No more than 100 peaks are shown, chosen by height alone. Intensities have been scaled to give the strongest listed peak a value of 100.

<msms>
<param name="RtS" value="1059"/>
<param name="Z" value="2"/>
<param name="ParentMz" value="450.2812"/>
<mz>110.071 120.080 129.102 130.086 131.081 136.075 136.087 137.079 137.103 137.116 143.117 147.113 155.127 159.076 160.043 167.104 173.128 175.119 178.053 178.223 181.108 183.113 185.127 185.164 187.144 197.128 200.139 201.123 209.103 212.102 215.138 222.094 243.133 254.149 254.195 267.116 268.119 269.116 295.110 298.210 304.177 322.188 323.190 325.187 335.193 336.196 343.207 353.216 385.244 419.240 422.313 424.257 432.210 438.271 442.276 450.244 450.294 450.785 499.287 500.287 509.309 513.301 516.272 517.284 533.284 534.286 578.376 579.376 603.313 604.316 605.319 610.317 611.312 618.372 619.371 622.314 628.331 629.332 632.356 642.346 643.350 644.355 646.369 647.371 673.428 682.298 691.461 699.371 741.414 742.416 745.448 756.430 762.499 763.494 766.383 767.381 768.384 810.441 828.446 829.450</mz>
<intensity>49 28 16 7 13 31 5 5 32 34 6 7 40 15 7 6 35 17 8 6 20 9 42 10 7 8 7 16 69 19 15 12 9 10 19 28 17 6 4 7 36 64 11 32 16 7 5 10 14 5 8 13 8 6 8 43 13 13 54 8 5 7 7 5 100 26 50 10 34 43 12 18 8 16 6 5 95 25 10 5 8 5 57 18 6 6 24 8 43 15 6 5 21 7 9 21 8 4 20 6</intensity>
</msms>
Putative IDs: {"HAIPNLVK[Label:13C(6)15N(2)]": 0.99}
Modified residues: a heavy SILAC label on K8 | Calculated mass: 898.5480 Da | Precursor mass error: -0.2 ppm | Bond coverage: 7 of 7 | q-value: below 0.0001 | Taxon: Homo sapiens | Stretches of unproven order: none
Ion assignments: 110.071 H immonium | 137.116 y1-H2O | 155.127 y1 | 181.108 a2 | 209.103 b2 | 254.195 y2 | 304.177 b3-H2O | 322.188 b3 | 323.190 b3 iso1 | 325.187 internal IPN | 419.240 b4 | 424.257 internal PNLV | 438.271 internal IPNL | 533.284 b5 | 534.286 b5 iso1 | 578.376 y5 | 579.376 y5 iso1 | 618.372 a6 | 619.371 a6 iso1 | 646.369 b6 | 647.371 b6 iso1 | 691.461 y6 | 762.499 y7

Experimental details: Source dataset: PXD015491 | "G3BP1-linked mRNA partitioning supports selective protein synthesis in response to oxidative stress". The sample derives from Homo sapiens. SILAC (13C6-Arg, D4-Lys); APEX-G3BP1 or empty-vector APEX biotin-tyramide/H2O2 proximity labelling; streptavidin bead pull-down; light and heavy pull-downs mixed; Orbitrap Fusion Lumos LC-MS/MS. Digestion enzyme: trypsin. Run on Orbitrap Fusion Lumos, fragmented with HCD.